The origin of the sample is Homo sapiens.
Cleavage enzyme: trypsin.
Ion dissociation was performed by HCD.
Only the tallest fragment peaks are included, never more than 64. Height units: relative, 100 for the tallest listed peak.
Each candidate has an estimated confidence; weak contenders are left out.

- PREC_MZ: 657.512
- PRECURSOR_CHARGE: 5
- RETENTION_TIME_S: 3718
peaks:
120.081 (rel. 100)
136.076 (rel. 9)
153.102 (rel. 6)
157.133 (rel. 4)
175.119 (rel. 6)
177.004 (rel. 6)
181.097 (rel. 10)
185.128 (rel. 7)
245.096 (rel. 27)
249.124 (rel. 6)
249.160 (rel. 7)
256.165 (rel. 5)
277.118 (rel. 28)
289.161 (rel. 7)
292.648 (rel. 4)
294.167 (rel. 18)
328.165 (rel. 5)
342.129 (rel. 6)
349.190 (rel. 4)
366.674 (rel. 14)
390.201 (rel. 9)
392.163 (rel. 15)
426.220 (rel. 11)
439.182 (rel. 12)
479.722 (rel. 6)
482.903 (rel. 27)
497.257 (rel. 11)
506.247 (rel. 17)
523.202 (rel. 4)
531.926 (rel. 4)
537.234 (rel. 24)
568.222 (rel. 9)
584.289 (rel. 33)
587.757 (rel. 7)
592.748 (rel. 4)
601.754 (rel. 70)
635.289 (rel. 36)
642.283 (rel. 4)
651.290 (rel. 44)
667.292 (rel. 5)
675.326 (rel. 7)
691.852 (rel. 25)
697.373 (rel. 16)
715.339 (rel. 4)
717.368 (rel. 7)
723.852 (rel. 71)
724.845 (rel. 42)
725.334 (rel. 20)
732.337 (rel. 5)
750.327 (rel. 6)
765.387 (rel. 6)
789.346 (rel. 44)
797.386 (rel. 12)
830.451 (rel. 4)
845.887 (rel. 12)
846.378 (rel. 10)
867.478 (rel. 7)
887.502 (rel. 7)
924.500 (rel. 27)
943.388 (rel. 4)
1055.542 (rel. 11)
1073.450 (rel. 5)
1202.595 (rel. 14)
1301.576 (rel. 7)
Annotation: 175.119 is y1+ +R, 289.161 is y2+ +N, 426.220 is y3+ +H, 497.257 is y4+ +A, 584.289 is y5+ +S, 292.648 is y5++, 697.373 is y6+ +L, 349.190 is y6++, 867.478 is y8+ +GL, 924.500 is y9+ +G, 1055.542 is y10+ +M, 675.326 is y12++ +M(ox)F, 723.852 is y13++ +P, 482.903 is y13+++, 797.386 is y14++ +F, 531.926 is y14+++, 294.167 is b2+ +RH, 506.247 is b4+ +PD, 635.289 is b5+ +E, 732.337 is b6+ +P, 366.674 is b6++, 479.722 is b8++ +PE, 537.234 is b9++ +D, 601.754 is b10++ +E, 1301.576 is b11+ +V, 651.290 is b11++, 789.346 is b13++ +FE, 845.887 is b14++ +L, 691.852 is y13-CH4SO++, 715.339 is y13-NH3++, 765.387 is y14-CH4SO++, 592.748 is b10-H2O++, 642.283 is b11-H2O++, 245.096 is internal-PM(ox), 249.124 is internal-FE-CO, 277.118 is internal-FE, 342.129 is internal-PDE, 390.201 is internal-FEL, 392.163 is internal-FPM(ox), 439.182 is internal-PDEP, 523.202 is internal-PM(ox)FM, 568.222 is internal-PPEDE, 667.292 is internal-PPEDEV, 120.081 is F immonium
Ranking:
#1 RHPDEPPEDEVFELFPM(ox)FMGGLLSAHNR, 98%
Explained intensity: 82%
From protein: NLR family member X1 (NLRX1, Q86UT6)
Order taken from the database: R1-H2, P3-D4, P7-E8, F12-E13, M17-F18, G21-L22